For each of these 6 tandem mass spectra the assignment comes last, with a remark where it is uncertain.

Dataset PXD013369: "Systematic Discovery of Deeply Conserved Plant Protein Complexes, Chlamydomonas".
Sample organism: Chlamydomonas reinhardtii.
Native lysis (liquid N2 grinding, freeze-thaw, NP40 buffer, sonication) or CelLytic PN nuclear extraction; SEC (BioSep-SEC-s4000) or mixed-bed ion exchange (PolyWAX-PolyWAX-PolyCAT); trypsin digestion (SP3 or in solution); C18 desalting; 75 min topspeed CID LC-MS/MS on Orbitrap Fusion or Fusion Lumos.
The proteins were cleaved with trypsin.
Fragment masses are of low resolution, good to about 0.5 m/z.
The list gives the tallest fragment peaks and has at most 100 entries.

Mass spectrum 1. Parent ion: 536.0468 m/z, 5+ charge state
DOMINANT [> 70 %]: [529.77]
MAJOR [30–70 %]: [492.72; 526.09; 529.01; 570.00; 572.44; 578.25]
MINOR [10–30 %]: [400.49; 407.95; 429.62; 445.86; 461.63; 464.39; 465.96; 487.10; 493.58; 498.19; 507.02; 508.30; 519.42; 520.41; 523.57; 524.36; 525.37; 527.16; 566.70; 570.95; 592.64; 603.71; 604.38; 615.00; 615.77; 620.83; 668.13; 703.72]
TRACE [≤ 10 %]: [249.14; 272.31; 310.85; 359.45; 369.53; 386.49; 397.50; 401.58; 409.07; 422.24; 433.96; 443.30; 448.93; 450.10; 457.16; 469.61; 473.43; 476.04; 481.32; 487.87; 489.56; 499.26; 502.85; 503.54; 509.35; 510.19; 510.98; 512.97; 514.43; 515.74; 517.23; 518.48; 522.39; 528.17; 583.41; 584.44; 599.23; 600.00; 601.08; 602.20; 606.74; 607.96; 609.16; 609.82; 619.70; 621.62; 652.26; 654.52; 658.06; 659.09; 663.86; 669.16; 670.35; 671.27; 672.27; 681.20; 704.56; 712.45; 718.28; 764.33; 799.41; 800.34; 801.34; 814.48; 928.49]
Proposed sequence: QHMQYEQQQMQQHHPPPPGHGR
Match probability: 99%
Share of listed intensity explained: 17% | Bond coverage: 6 of 21 | Order not fixed by the main ion series: Q1-Q4, Y5-E6, M10-Q11, Q12-H14, P15-R22
Ion assignments:
407.95: y8^2
492.72: y13^3
508.30: b4-NH3
509.35: b4-NH3 isotope
525.37: b4
578.25: y15^3
609.16: y11^2
620.83: y16^3
718.28: y18^3
800.34: b6-NH3
801.34: b6-NH3 isotope
814.48: y8

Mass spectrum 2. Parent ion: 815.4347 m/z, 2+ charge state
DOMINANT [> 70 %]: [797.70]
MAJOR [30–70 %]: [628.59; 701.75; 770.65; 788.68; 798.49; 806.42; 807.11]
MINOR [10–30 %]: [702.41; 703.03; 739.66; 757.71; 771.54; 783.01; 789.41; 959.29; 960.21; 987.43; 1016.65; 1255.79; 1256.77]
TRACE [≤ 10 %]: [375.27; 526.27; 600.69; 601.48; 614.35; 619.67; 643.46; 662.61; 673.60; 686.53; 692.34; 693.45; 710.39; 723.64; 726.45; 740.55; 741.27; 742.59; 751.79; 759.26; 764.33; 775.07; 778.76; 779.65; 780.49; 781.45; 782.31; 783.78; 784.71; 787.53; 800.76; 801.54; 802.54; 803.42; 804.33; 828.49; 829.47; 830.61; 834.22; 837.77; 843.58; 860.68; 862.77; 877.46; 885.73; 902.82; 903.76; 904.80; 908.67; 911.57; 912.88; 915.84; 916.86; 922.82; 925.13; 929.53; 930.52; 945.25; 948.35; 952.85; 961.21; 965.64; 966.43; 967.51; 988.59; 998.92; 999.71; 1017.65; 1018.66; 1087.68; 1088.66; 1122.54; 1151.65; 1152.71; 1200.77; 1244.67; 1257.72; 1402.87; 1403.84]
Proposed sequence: QVFPAASGDALDLLGR
Match probability: 99%
Share of listed intensity explained: 25% | Bond coverage: 7 of 15 | From protein: [RNA-polymerase]-subunit kinase (CHLRE_09g388000v5, A8IZJ9) | Order not fixed by the main ion series: Q1-V2, P4-A5, G8-D9, L11-R16
Ion assignments:
375.27: b3
526.27: b5-NH3
614.35: b6
628.59: y13^2
686.53: y6
701.75: b7 or y14^2
739.66: y7-H2O
742.59: y15-H2O^2
757.71: y7
806.42: p-H2O^2
911.57: y9-H2O
929.53: y9
930.52: y9 isotope
1016.65: y10
1017.65: y10 isotope
1087.68: y11
1088.66: y11 isotope
1255.79: y13
1256.77: y13 isotope
1402.87: y14

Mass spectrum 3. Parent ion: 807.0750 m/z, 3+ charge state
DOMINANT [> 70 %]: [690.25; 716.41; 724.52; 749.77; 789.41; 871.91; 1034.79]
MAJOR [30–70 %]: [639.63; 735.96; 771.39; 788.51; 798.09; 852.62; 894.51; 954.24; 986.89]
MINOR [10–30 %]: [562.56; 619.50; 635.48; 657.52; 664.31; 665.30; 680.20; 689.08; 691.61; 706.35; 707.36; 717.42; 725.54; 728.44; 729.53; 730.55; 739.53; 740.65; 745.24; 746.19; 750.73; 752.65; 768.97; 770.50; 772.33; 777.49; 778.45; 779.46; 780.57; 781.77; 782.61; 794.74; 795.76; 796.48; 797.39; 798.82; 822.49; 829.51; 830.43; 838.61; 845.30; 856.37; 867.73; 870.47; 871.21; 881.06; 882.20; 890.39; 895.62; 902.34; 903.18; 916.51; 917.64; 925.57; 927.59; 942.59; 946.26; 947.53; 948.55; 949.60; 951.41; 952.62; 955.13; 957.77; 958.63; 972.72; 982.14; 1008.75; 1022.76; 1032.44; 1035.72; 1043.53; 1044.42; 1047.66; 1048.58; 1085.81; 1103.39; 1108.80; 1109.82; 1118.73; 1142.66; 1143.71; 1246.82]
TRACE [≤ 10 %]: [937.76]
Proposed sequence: DVDQASGKDLLPTHLLPGADGDGK
Match probability: 99%
Share of listed intensity explained: 21% | Bond coverage: 9 of 23 | From protein: DEAH-box nuclear pre-mRNA splicing factor (CHLRE_08g358563v5, A0A2K3DG81) | Order not fixed by the main ion series: D1-V2, D3-A5, S6-D9, P12-H14, P17-D20, G21-D22, G23-K24
Ion assignments:
639.63: y13^2
716.41: y8
717.42: y8 isotope
735.96: y22^3
739.53: b14^2 or b22^3
752.65: y15^2
829.51: y9
830.43: y9 isotope
852.62: b16^2
916.51: b9
942.59: y10
946.26: y19^2
1022.76: b20^2
1103.39: y22^2
1108.80: b22^2
1142.66: b11
1143.71: b11 isotope

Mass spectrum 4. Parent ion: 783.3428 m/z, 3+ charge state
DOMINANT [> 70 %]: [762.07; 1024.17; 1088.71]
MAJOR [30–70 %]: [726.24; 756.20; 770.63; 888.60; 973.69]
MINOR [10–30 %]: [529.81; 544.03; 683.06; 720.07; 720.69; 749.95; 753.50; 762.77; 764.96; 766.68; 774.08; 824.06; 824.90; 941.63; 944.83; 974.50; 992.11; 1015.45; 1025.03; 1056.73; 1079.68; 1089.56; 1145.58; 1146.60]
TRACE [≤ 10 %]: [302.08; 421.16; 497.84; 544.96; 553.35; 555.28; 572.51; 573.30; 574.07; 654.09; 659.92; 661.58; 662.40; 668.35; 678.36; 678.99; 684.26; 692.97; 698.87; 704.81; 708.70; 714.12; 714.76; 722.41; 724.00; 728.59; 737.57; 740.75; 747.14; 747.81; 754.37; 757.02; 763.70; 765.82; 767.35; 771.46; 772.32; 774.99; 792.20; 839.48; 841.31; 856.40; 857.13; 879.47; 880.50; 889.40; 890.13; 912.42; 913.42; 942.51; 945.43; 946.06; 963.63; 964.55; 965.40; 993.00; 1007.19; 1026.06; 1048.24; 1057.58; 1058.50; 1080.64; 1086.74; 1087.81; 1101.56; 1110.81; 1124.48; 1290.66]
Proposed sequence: TAETGLEAEKMEGGM(+15.99)EDMM(+15.99)KK
Match probability: 50%
Not ruled out: TAETGLEAEKMEGGM(+15.99)EDM(+15.99)MKK 35%; TAETGLEAEKM(+15.99)EGGMEDMM(+15.99)KK 5%
Ion assignments under the best match:
302.08: b3
529.81: y9^2
553.35: y4
555.28: b6-H2O
573.30: b6
659.92: y11^2
668.35: y5
683.06: y18^3
724.00: y12^2
726.24: y19^3
749.95: y20^3
824.06: y14^2
888.60: y15^2
944.83: y16^2
973.69: y17^2
1024.17: y18^2
1058.50: y9
1079.68: y19-H2O^2
1088.71: y19^2
1101.56: b20^2
1290.66: b12

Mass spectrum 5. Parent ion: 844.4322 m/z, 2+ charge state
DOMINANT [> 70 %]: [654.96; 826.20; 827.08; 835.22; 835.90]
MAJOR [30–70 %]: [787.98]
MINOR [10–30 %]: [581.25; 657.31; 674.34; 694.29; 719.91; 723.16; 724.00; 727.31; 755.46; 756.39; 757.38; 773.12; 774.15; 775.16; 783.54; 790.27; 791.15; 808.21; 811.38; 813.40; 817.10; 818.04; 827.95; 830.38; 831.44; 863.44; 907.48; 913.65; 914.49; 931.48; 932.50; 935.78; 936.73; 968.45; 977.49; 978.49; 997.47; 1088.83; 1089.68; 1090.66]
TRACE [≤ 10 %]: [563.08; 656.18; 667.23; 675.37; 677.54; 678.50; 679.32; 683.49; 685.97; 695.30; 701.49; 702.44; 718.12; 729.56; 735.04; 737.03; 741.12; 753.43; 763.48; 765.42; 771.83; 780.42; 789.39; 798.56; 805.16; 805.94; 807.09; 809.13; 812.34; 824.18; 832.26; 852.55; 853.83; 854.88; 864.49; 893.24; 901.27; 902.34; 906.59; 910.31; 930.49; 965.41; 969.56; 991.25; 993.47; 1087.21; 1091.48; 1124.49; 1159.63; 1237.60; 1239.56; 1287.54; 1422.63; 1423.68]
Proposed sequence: QHANFLFGVNVENAK
Match probability: 99%
Share of listed intensity explained: 23% | Bond coverage: 7 of 14 | From protein: Small ribosomal subunit protein uS3c (rps3, Q08365) | Order not fixed by the main ion series: A3-N4, G8-V9, N10-K15
Ion assignments:
581.25: b5-NH3
657.31: y6-NH3
674.34: y6
675.37: y6 isotope
694.29: b6-NH3
695.30: b6-NH3 isotope
756.39: y7-NH3
780.42: y14^2
830.38: y8
831.44: y8 isotope
835.22: p-H2O^2
977.49: y9
978.49: y9 isotope
997.47: b9-NH3
1090.66: y10
1091.48: y10 isotope
1237.60: y11
1422.63: y13
1423.68: y13 isotope

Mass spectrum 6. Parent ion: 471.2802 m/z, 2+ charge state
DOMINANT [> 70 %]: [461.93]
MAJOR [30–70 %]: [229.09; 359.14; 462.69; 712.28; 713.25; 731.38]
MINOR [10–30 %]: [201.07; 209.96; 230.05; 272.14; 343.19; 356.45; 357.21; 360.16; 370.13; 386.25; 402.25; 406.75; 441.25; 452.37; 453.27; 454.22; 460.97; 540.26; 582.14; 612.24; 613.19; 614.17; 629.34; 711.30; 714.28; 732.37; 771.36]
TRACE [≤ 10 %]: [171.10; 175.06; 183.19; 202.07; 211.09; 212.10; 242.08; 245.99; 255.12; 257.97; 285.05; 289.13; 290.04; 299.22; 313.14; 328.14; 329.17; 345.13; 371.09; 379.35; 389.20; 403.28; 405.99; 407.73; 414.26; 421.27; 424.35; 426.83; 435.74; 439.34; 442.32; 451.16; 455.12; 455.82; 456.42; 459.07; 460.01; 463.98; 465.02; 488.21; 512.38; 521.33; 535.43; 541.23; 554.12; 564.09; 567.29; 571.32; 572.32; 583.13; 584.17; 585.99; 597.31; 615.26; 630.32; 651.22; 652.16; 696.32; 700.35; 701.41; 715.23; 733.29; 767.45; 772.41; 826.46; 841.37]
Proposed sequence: AVAAGVAGVAR
Match probability: 99%
Share of listed intensity explained: 32% | Bond coverage: 8 of 10 | From protein: Uncharacterized protein (CHLRE_07g313500v5, A0A2K3DIH9) | Order not fixed by the main ion series: A1-V2, V6-A7
Ion assignments:
171.10: b2
175.06: y1
229.09: y2-NH3
242.08: b3
313.14: b4
328.14: y3-NH3
345.13: y3
370.13: b5
371.09: b5 isotope
386.25: y9^2
402.25: y4
403.28: y4 isotope
441.25: a6
461.93: p-H2O^2
540.26: b7
541.23: b7 isotope
572.32: y6
597.31: b8
629.34: y7
630.32: y7 isotope
696.32: b9
700.35: y8
701.41: y8 isotope
767.45: b10
771.36: y9
772.41: y9 isotope